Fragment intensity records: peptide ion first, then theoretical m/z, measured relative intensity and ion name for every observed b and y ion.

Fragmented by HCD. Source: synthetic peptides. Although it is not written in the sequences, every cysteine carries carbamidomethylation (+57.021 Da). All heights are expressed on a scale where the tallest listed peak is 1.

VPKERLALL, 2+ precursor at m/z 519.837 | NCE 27
132.102=0.03 [y(1)+]
197.128=0.05 [b(2)+]
245.186=0.04 [y(2)+]
325.223=0.01 [b(3)+]
397.748=0.03 [b(7)++]
421.777=0.12 [y(7)++]
454.290=0.17 [b(8)++]
470.303=1.00 [y(8)++]
585.408=0.02 [y(5)+]
714.451=0.09 [y(6)+]
723.451=0.01 [b(6)+]
794.488=0.03 [b(7)+]
842.546=0.19 [y(7)+]
907.572=0.02 [b(8)+]
939.599=0.13 [y(8)+]

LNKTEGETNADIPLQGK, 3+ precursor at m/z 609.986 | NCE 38
147.113=0.12 [y(1)+]
204.134=0.15 [y(2)+]
228.134=0.06 [b(2)+]
271.668=0.11 [y(5)++]
332.193=0.19 [y(3)+]
445.277=0.12 [y(4)+]
542.330=1.00 [y(5)+]
655.414=0.14 [y(6)+]
770.441=0.11 [y(7)+]
772.384=0.05 [b(7)+]
841.478=0.06 [y(8)+]
1173.538=0.05 [b(11)+]

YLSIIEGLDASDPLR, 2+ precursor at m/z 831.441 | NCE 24
175.119=0.05 [y(1)+]
277.155=0.41 [b(2)+]
288.203=0.01 [y(2)+]
364.187=0.38 [b(3)+]
385.256=0.45 [y(3)+]
387.193=0.04 [y(7)++]
477.271=0.31 [b(4)+]
500.283=0.22 [y(4)+]
536.767=0.02 [y(10)++]
587.315=0.17 [y(5)+]
590.355=0.15 [b(5)+]
593.309=0.10 [y(11)++]
649.851=0.04 [y(12)++]
658.352=0.24 [y(6)+]
693.367=0.08 [y(13)++]
719.397=0.09 [b(6)+]
749.909=0.02 [y(14)++]
773.379=0.51 [y(7)+]
776.419=0.08 [b(7)+]
886.463=0.20 [y(8)+]
889.503=0.06 [b(8)+]
943.484=0.97 [y(9)+]
1004.530=0.05 [b(9)+]
1072.527=1.00 [y(10)+]
1162.599=0.01 [b(11)+]
1185.611=0.81 [y(11)+]
1277.626=0.03 [b(12)+]
1298.695=0.12 [y(12)+]
1385.727=0.41 [y(13)+]
1487.763=0.01 [b(14)+]
1498.811=0.01 [y(14)+]

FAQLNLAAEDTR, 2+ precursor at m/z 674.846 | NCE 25
175.119=0.03 [y(1)+]
219.113=0.18 [b(2)+]
276.167=0.29 [y(2)+]
347.171=0.62 [b(3)+]
391.194=0.09 [y(3)+]
445.222=0.01 [y(8)++]
460.255=0.16 [b(4)+]
501.764=0.01 [y(9)++]
520.236=0.17 [y(4)+]
565.794=0.21 [y(10)++]
574.298=0.10 [b(5)+]
591.273=0.51 [y(5)+]
601.312=0.05 [y(11)++]
662.310=1.00 [y(6)+]
687.382=0.18 [b(6)+]
758.420=0.06 [b(7)+]
775.394=0.40 [y(7)+]
829.457=0.03 [b(8)+]
889.437=0.86 [y(8)+]
958.499=0.02 [b(9)+]
1002.521=0.61 [y(9)+]
1073.526=0.03 [b(10)+]
1130.580=0.14 [y(10)+]
1201.617=0.03 [y(11)+]

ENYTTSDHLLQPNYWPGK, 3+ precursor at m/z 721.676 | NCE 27
147.113=0.05 [y(1)+]
204.134=0.06 [y(2)+]
244.093=0.30 [b(2)+]
301.187=0.81 [y(3)+]
407.156=0.05 [b(3)+]
431.216=0.41 [y(7)++]
487.266=0.19 [y(4)+]
650.330=0.09 [y(5)+]
676.859=0.05 [y(11)++]
734.373=0.05 [y(12)++]
764.373=0.08 [y(6)+]
777.889=0.14 [y(13)++]
828.412=0.44 [y(14)++]
838.881=0.01 [b(14)++]
861.425=1.00 [y(7)+]
878.936=0.47 [y(15)++]
960.468=0.33 [y(16)++]
989.484=0.12 [y(8)+]
1017.489=0.05 [y(17)++]
1061.453=0.04 [b(9)+]
1102.568=0.12 [y(9)+]
1174.537=0.06 [b(10)+]
1215.652=0.05 [y(10)+]
1302.596=0.06 [b(11)+]

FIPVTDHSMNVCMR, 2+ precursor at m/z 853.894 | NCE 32
175.119=0.03 [y(1)+]
261.160=0.05 [b(2)+]
306.159=0.01 [y(2)+]
358.213=0.02 [b(3)+]
466.190=0.04 [y(3)+]
517.720=0.12 [y(8)++]
565.258=0.02 [y(4)+]
575.234=0.04 [y(9)++]
625.757=0.19 [y(10)++]
675.292=0.07 [y(11)++]
679.301=0.05 [y(5)+]
723.818=1.00 [y(12)++]
780.360=0.03 [y(13)++]
810.342=0.10 [y(6)+]
897.374=0.25 [y(7)+]
1034.433=0.26 [y(8)+]
1149.460=0.11 [y(9)+]
1250.507=0.19 [y(10)+]
1349.576=0.06 [y(11)+]
1446.629=0.25 [y(12)+]

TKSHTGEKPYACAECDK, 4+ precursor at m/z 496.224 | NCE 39
147.113=0.49 [y(1)+]
227.624=0.15 [b(4)++]
230.150=0.09 [b(2)+]
262.140=0.40 [y(2)+]
278.148=0.08 [b(5)++]
391.644=0.08 [y(6)++]
422.170=0.95 [y(3)+]
454.241=0.28 [b(4)+]
551.213=0.61 [y(4)+]
557.221=0.16 [y(9)++]
621.268=0.09 [y(10)++]
622.250=1.00 [y(5)+]
714.300=0.07 [y(12)++]
741.353=0.10 [b(7)+]
764.824=0.14 [y(13)++]
782.281=0.80 [y(6)+]
853.318=0.54 [y(7)+]
869.448=0.08 [b(8)+]
1016.381=0.19 [y(8)+]
1113.434=0.43 [y(9)+]

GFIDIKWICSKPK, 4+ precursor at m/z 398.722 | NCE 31
147.113=0.42 [y(1)+]
205.097=0.31 [b(2)+]
207.113=0.05 [y(5)+++]
230.150=0.03 [y(4)++]
244.166=0.92 [y(2)+]
310.165=0.08 [y(5)++]
349.532=0.06 [y(8)+++]
366.707=0.04 [y(6)++]
372.261=0.13 [y(3)+]
387.227=0.08 [y(9)+++]
425.569=0.07 [y(10)+++]
433.208=0.05 [b(4)+]
459.293=0.32 [y(4)+]
459.747=0.17 [y(7)++]
463.264=0.06 [y(11)+++]
523.794=0.95 [y(8)++]
580.336=0.51 [y(9)++]
619.323=0.84 [y(5)+]
637.850=1.00 [y(10)++]
694.392=0.09 [y(11)++]
732.407=0.69 [y(6)+]
918.487=1.00 [y(7)+]
1046.582=0.12 [y(8)+]

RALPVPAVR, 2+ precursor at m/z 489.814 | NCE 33
175.119=1.00 [y(1)+]
219.645=0.03 [b(4)++]
228.146=0.05 [b(2)+]
269.179=0.01 [b(5)++]
274.187=0.03 [y(2)+]
317.705=0.14 [b(6)++]
319.703=0.05 [y(6)++]
341.230=0.12 [b(3)+]
353.224=0.03 [b(7)++]
376.245=0.03 [y(7)++]
438.282=0.02 [b(4)+]
442.277=0.22 [y(4)+]
537.351=0.61 [b(5)+]
541.346=0.04 [y(5)+]
638.398=0.62 [y(6)+]
705.441=0.39 [b(7)+]
751.482=0.22 [y(7)+]
804.509=0.32 [b(8)+]
822.520=0.42 [y(8)+]